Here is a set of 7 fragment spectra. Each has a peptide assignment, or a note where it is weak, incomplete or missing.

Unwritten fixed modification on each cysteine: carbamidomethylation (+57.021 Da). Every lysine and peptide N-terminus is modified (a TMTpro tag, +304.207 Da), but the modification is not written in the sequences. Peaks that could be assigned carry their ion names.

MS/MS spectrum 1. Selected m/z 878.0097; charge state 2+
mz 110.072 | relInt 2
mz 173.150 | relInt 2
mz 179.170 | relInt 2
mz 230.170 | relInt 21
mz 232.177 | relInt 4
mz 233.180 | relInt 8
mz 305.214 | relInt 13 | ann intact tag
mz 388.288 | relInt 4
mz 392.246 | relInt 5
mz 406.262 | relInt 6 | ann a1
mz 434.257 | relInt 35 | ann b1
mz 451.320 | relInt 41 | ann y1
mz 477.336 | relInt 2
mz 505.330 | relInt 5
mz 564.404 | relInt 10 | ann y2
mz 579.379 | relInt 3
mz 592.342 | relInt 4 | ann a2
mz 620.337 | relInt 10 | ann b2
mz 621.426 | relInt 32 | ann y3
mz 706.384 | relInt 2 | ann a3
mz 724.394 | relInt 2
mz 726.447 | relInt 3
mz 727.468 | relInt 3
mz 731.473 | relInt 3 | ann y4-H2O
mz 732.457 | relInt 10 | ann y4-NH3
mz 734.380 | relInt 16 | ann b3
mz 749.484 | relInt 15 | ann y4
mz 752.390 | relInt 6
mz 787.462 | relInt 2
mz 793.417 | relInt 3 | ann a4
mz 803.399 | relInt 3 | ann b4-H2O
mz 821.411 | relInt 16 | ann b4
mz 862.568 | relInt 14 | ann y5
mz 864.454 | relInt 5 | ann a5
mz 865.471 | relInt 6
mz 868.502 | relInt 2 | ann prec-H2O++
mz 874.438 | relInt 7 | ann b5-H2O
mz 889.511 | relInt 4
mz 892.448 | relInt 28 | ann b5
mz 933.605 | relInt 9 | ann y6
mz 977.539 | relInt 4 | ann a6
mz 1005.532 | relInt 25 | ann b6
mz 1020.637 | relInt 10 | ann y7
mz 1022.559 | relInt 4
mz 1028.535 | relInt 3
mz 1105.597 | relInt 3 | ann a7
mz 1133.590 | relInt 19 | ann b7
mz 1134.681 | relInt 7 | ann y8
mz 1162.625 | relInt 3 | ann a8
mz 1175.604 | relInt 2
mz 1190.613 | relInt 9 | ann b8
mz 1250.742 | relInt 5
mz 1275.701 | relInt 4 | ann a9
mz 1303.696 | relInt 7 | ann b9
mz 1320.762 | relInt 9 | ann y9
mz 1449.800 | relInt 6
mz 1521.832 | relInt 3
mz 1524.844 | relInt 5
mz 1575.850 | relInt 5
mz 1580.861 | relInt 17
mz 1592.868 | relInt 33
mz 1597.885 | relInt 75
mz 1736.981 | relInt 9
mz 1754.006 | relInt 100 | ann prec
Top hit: EWNSALQGLK selected as M+1 - secure, 99%
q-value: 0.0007 | Species: Python bivittatus

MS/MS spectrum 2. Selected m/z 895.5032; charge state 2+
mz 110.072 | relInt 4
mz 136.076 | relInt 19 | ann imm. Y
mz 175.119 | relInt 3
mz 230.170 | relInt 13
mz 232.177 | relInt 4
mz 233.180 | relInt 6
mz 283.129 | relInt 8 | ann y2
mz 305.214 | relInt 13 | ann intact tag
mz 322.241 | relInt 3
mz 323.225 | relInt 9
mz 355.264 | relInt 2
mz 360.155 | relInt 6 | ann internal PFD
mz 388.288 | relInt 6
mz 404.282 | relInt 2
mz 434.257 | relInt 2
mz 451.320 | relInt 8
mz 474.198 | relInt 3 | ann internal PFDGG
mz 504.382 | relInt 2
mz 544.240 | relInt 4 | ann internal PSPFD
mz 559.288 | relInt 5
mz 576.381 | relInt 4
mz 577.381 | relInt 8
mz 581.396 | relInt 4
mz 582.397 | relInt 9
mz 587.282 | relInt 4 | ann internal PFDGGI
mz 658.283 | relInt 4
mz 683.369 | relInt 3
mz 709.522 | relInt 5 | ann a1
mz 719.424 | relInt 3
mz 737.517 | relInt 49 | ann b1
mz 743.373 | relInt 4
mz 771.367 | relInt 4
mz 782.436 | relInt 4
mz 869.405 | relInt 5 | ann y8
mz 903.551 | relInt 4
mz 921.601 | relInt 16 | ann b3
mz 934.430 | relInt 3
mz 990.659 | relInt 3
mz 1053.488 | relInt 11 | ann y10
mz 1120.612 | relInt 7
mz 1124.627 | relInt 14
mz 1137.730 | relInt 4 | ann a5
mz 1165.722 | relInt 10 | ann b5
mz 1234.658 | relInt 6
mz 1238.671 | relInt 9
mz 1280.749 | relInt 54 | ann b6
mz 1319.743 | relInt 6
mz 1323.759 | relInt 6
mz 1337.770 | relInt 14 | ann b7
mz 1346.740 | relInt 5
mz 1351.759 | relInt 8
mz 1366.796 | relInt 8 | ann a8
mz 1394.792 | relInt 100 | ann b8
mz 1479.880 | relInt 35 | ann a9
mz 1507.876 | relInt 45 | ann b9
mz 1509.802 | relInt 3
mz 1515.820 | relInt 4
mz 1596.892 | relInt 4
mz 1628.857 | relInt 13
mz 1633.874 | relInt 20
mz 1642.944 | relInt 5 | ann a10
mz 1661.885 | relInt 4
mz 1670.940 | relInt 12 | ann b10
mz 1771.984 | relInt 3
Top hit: KPSPFDGGIYT - secure, 99%
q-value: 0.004 | Species: Python bivittatus

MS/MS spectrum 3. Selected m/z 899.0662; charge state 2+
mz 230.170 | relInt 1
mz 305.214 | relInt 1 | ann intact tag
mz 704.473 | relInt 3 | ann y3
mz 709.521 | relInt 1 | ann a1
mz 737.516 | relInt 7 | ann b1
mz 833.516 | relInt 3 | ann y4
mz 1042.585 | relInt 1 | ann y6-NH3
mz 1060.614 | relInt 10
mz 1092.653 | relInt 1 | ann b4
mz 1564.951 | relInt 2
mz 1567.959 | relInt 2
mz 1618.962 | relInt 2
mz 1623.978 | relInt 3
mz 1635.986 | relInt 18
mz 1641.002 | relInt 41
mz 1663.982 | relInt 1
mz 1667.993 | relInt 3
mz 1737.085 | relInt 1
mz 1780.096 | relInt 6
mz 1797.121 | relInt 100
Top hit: KPEEKPR selected as M+1 - favoured, 75%

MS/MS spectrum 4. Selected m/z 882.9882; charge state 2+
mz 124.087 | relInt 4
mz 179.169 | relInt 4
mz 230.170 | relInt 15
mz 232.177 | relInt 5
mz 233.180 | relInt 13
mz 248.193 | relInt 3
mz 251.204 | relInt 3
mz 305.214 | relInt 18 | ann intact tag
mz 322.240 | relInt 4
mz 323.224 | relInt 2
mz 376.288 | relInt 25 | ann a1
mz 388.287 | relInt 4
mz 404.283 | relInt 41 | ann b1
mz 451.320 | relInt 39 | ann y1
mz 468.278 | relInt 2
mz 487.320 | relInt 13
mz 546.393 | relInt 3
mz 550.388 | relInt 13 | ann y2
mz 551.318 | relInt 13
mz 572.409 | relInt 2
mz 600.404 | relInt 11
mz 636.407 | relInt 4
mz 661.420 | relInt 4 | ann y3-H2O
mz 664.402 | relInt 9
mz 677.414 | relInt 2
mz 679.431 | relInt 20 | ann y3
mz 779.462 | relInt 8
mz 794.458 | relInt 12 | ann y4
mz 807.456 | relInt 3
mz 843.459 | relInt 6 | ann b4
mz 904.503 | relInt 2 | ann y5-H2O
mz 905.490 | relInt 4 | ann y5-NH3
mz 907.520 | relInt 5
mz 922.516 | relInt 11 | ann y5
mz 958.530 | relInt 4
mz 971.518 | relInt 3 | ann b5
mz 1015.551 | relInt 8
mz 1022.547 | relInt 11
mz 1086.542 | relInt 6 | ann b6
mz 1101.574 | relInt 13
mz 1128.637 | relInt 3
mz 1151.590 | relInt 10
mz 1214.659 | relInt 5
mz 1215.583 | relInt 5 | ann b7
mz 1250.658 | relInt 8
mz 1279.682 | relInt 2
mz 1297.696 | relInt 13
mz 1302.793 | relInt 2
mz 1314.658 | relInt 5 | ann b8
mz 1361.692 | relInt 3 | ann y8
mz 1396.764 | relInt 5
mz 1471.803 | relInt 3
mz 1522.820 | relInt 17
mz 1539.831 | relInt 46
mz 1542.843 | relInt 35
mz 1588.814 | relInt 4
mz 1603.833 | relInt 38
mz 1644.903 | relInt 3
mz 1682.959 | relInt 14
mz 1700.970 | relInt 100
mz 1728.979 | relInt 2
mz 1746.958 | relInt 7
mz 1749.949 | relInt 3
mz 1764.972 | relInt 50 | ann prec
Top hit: VM(diox)IYQDEVK - probable, 85%
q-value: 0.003 | Species: Python bivittatus

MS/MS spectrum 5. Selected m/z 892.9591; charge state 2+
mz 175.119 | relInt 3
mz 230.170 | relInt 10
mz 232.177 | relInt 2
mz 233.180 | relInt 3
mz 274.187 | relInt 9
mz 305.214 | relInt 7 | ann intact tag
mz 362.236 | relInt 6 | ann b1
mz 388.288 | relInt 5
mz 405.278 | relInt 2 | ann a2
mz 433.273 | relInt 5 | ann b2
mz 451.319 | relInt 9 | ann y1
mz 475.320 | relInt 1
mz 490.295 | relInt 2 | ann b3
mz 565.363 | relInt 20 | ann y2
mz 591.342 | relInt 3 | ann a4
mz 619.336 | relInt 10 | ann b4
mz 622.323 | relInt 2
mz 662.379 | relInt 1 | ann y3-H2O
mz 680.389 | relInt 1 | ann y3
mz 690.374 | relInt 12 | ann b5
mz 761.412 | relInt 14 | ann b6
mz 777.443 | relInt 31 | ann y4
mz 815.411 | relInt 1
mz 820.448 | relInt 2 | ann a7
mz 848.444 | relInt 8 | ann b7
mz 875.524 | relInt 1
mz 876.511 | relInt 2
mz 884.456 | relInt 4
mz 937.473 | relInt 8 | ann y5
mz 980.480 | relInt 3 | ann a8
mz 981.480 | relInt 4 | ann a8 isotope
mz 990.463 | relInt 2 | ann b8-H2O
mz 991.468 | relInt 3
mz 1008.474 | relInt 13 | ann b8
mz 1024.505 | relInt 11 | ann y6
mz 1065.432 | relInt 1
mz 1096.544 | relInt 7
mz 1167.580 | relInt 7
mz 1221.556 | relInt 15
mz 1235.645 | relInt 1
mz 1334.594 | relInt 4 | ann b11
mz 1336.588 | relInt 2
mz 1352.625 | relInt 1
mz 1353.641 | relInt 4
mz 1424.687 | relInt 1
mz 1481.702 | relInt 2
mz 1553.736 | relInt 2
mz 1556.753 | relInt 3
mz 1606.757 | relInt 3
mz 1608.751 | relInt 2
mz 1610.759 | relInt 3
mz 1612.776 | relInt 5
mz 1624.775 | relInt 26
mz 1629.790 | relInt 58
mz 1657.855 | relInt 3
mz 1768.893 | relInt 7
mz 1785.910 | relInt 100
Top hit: GAGEAASCPN(deam)NK - secure, 98%
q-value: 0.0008 | Species: Python bivittatus

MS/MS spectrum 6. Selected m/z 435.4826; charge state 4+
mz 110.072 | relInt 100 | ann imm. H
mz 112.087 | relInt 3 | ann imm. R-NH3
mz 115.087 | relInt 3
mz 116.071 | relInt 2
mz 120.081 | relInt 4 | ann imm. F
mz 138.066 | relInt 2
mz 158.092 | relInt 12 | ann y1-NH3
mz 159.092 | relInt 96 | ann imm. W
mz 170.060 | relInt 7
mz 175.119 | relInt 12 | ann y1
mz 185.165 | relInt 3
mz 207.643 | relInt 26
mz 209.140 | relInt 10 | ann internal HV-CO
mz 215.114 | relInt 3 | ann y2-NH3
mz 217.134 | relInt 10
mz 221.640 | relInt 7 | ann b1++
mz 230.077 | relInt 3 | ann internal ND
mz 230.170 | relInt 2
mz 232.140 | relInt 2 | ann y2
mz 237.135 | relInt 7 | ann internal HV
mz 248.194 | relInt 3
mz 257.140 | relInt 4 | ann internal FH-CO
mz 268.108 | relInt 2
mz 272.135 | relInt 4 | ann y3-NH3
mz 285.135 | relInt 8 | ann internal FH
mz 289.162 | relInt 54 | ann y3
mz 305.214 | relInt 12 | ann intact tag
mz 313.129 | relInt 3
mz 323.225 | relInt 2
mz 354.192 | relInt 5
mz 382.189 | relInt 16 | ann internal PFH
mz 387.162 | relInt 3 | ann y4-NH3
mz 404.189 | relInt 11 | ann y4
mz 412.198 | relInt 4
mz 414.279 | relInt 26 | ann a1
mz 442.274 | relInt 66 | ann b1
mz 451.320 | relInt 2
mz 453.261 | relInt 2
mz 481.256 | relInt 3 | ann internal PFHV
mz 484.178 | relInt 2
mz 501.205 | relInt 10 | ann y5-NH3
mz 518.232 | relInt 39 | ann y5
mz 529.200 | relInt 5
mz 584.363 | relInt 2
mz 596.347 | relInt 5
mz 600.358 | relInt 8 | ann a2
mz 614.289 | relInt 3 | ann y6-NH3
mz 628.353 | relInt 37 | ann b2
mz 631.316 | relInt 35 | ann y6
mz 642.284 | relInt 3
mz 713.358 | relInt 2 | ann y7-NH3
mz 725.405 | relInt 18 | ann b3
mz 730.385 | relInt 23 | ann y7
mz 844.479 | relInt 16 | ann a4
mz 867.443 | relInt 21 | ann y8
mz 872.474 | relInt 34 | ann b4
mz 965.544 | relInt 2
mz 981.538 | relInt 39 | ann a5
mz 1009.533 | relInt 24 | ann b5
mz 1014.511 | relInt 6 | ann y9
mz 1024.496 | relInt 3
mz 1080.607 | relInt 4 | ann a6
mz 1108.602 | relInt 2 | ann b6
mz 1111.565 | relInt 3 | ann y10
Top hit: HWPFHVINDGGR - secure, 99%
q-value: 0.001 | Species: Python bivittatus

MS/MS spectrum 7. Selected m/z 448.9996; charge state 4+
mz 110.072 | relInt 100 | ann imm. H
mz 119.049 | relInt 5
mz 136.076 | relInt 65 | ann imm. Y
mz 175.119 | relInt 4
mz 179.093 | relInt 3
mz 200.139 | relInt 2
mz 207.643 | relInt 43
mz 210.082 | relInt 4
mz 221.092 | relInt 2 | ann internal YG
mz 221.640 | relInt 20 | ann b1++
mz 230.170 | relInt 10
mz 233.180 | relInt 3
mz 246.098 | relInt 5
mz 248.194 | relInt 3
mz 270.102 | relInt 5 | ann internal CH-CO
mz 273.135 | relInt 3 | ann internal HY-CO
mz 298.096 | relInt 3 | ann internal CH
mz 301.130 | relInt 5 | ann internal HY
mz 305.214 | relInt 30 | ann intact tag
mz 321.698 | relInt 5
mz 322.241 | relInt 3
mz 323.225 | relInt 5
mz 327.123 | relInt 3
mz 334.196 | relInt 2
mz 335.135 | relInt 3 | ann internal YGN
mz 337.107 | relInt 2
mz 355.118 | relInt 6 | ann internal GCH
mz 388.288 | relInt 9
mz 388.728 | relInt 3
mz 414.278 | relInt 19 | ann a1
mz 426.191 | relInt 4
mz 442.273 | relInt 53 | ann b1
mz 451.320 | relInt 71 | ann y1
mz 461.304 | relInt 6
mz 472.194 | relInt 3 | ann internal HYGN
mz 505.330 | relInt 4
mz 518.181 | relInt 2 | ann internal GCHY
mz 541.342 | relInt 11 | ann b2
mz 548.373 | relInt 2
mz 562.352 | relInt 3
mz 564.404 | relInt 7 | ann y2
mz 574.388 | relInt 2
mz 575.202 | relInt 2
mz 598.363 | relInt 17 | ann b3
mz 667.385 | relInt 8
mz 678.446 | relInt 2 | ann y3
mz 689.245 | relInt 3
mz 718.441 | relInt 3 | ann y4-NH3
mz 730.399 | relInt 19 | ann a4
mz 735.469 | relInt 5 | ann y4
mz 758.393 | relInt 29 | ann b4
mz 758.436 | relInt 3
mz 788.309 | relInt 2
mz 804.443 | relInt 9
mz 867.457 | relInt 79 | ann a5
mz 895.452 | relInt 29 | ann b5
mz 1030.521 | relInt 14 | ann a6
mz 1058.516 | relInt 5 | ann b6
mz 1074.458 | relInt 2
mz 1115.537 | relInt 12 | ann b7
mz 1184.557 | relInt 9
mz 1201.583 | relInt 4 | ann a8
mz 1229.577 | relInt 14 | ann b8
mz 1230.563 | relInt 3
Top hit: HVGCHYGNIK - secure, 99%
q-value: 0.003 | Species: Python bivittatus

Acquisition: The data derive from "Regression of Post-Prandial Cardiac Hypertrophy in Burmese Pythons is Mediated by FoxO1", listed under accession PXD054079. Species of origin: Python bivittatus. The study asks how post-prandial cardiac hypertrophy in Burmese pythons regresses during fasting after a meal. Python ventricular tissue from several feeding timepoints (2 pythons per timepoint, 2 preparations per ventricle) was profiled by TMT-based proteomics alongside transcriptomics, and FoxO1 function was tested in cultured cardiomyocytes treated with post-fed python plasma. Digestion protease: trypsin. Spectrometer: Q Exactive HF-X. Note that fragments of known charge are reported as if singly charged.